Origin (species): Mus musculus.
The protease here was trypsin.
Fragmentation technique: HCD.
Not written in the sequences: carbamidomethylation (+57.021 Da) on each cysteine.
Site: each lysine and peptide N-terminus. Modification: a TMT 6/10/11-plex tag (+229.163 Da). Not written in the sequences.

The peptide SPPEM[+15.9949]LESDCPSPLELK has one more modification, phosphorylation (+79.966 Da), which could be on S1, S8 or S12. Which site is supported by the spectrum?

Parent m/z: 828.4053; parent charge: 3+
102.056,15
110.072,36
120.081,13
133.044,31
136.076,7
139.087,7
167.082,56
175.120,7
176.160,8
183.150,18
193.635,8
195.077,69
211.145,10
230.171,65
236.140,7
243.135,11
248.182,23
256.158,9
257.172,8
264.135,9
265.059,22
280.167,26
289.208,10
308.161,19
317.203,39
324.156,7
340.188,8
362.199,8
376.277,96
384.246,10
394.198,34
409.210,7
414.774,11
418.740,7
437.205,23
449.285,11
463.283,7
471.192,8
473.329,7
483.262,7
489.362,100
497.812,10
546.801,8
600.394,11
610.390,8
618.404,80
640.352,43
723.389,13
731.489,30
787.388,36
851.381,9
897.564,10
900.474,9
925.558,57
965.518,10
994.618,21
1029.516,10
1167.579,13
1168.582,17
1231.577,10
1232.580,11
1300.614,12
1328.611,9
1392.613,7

Modification site S12, peptide SPPEM[+15.9949]LESDCPS[+79.9663]PLELK. Agreement with y7^2+ at 546.801 and b9 at 1231.577 is found for S12 but not for S8. For b1 at 317.203, b4 at 640.352 and b5 at 787.388, S12 gives a match and placement on S1 gives none.

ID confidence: near certain
Peaks accounted for: 489.362 [y2], 376.277 [y1], 618.404 [y3], 230.171 [cleaved tag], 640.352 [b4], 317.203 [b1], 787.388 [b5], 133.044 [imm. C(cam)], 731.489 [y4], 265.059 [int. PS[+79.9663]], 994.618 [y7-H3PO4], 183.150 [int. PL-CO], 1168.582 [b9-CH4SO isotope], 102.056 [imm. E], 1167.579 [b9-CH4SO], 723.389 [b5-CH4SO], 414.774 [y5^2+], 600.394 [y3-H2O], 1232.580 [b9 isotope], 449.285 [y6-H3PO4^2+], 243.135 [int. LE], 211.145 [int. PL], 497.812 [y7-H3PO4^2+], 897.564 [y6-H3PO4], 289.208 [a1], 965.518 [b7-CH4SO], 1231.577 [b9], 1029.516 [b7], 900.474 [b6], 471.192 [int. PPEM[+15.9949]], 340.188 [int. PLE], 546.801 [y7^2+], 324.156 [int. PPE]